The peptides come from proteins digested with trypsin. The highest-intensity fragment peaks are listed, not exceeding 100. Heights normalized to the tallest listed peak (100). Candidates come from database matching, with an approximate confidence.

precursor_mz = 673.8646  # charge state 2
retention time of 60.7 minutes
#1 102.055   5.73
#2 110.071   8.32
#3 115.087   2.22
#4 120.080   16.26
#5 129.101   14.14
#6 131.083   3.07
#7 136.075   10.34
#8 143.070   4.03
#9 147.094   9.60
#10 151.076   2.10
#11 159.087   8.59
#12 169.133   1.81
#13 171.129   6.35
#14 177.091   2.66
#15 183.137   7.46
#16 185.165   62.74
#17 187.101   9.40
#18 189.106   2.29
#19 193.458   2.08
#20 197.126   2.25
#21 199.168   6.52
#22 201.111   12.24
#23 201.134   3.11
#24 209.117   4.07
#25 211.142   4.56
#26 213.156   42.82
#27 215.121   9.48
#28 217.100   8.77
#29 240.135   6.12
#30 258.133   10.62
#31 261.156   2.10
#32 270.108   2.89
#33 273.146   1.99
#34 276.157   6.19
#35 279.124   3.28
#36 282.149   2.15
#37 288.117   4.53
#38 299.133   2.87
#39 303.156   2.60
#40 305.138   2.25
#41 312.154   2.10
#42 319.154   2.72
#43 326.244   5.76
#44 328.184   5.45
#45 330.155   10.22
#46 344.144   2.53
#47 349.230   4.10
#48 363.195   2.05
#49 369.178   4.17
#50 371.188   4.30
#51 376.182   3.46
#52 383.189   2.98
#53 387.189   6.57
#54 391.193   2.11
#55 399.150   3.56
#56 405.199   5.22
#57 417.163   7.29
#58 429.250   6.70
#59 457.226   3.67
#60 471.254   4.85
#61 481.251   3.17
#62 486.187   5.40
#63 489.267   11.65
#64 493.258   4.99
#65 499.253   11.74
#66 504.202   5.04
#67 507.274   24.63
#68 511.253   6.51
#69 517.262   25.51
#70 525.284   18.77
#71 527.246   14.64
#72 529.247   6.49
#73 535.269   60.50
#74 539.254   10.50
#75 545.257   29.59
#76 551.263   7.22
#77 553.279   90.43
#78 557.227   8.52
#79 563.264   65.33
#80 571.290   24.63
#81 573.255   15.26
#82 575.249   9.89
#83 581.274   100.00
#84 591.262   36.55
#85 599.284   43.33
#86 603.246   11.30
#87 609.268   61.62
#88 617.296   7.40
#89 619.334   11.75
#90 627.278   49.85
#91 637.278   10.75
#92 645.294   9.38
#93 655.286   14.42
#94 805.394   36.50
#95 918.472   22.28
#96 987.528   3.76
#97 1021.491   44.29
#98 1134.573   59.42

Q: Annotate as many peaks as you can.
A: 185.17 = a2, 1134.57 = y10, 1021.49 = y9, 213.16 = b2, 805.39 = y7, 918.47 = y8, 129.10 = y1-H2O, 619.33 = y5, 429.25 = b4, 387.19 = y3-H2O, 511.25 = y9^2, 276.16 = y2, 326.24 = b3, 102.06 = Imm-E, 405.20 = y3, 288.12 = GET internal, 270.11 = GET-H2O internal

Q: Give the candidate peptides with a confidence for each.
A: VILCIGETLEEK, almost certain, 99%

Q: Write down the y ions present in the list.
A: y2, y3, y5, y7, y8, y9 and y10.

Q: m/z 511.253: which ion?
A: The m/z 511.253 peak is y9^2, meaning the last 9 residues (CIGETLEEK), charge 2+.